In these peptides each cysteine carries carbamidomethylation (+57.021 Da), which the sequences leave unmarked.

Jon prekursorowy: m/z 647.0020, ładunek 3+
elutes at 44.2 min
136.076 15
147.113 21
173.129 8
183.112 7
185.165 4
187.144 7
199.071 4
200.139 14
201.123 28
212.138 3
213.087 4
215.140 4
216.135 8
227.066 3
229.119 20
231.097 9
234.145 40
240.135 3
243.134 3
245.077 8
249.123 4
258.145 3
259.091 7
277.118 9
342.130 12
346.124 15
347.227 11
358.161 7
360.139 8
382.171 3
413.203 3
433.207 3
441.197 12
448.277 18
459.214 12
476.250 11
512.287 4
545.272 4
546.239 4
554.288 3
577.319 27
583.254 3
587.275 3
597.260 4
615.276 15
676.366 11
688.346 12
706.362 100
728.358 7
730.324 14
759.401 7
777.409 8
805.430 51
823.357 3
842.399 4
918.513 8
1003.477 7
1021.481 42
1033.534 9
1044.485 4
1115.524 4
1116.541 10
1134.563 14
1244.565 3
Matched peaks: y1 = 147.11, y2 = 234.15, y3 = 347.23, y4 = 448.28, y5 = 577.32, y6 = 706.36, y7 = 805.43, y8 = 918.51, y9 = 1033.53, b2 = 200.14, b4 = 476.25, b6 = 676.37, b7 = 777.41, b9 = 1021.48, b10 = 1134.56, y2-H2O = 216.14, y6-H2O = 688.35, b2-NH3 = 183.11, b5-H2O = 545.27, b7-H2O = 759.40, b9-H2O = 1003.48, int(SL-CO) = 173.13, int(LT-CO) = 187.14, int(SL) = 201.12, int(TE-H2O) = 213.09, int(LT) = 215.14, int(ED-H2O) = 227.07, int(DL) = 229.12, int(TE) = 231.10, int(ED) = 245.08, int(FE-CO) = 249.12, int(EE) = 259.09, int(FE) = 277.12, int(EET-H2O) = 342.13, int(TED) = 346.12, int(EDL) = 358.16, int(EET) = 360.14
Putative IDs:
  AKFESLTEDLVEETISK 0.99
Elemental formula: C85H139N19O32; Monoisotopic mass: 1937.9834 Da; Error: +0.4 ppm; Explained intensity: 79%; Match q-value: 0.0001; Protein: Chaperone protein DnaK (dnaK, Q9ZMW4); Measured neutral mass: 1937.984 Da; Residues the ladder does not order: A1-K2, F3-E4, S5-L6

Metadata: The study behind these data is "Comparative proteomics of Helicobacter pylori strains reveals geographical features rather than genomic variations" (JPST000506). Experimental condition: organism: Helicobacter pylori. Digestion was done with trypsin.